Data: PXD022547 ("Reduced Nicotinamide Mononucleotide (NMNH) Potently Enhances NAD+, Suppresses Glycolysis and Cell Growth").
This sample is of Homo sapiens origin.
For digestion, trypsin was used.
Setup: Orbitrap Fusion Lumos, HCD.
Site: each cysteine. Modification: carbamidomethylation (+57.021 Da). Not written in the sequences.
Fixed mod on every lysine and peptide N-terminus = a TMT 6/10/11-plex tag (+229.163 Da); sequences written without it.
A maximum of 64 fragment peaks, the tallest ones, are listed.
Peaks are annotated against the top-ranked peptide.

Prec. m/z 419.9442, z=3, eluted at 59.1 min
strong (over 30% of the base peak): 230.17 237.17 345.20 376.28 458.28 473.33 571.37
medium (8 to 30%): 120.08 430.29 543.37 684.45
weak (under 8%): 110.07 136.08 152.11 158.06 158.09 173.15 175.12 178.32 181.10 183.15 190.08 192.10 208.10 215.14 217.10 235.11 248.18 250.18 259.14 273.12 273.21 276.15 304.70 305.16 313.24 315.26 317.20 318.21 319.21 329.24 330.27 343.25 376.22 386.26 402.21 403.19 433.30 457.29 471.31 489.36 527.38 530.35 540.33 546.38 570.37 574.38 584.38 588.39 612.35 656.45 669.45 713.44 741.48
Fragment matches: 376.28 (y1 +K), 473.33 (y2 +P), 237.17 (y2++), 574.38 (y3 +T), 345.20 (b1 +D), 458.28 (b2 +L), 571.37 (b3 +L), 684.45 (b4 +L), 669.45 (y4-H2O), 317.20 (a1), 430.29 (a2), 543.37 (a3), 656.45 (a4), 215.14 (int. LT), 230.17 (cleaved tag)
Best match: DLLLTPK (medium); else DLILTPK (very low)
Leucine and isoleucine cannot be told apart here.
Measured neutral mass: 1256.811 Da